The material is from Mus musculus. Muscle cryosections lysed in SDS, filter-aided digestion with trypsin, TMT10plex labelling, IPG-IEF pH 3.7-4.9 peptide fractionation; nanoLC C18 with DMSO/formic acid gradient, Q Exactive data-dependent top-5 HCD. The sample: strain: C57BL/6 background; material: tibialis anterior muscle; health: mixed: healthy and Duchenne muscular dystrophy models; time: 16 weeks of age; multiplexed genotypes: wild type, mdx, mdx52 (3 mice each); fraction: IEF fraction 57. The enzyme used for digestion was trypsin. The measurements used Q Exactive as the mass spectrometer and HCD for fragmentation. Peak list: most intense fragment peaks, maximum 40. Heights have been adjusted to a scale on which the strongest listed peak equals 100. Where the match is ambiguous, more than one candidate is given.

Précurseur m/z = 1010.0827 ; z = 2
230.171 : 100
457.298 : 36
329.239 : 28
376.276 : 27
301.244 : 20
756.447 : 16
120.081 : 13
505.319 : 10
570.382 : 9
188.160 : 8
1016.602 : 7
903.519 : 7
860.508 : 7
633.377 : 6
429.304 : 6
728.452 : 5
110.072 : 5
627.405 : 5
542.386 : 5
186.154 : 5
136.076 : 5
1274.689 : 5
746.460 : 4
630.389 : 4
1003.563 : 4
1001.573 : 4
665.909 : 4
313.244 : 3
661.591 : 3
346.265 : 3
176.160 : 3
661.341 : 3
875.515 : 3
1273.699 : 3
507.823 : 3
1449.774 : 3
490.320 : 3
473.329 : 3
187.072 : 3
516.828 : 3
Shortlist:
1. [TMT6plex]-VQLGEFLE[Methyl]NLQEK[TMT6plex] (90%)
Modifications: a TMT 6/10/11-plex tag on the N-terminus, methylation on E8 and a TMT 6/10/11-plex tag on K13 | Monoisotopic mass: 2018.1454 Da | Bond coverage: 12 of 12 | Precursor neutral mass: 2018.151 Da | Stretches of unproven order: none
Interpreted peaks: y1 at 376.276 | y2 at 505.319 | y3 at 633.377 | y4 at 746.460 | y5 at 860.508 | y6 at 1003.563 | y10 at 1449.774 | b1 at 329.239 | b2 at 457.298 | b3 at 570.382 | b4 at 627.405 | b5 at 756.447 | b6 at 903.519 | b7 at 1016.602 | b9 at 1273.699 | y4-H2O at 728.452 | a1 at 301.244 | a2 at 429.304 | a3 at 542.386 | a6 at 875.515 | parent-NH3²⁺ at 1001.573 | internal GE at 187.072 | immonium F at 120.081 | intact tag at 230.171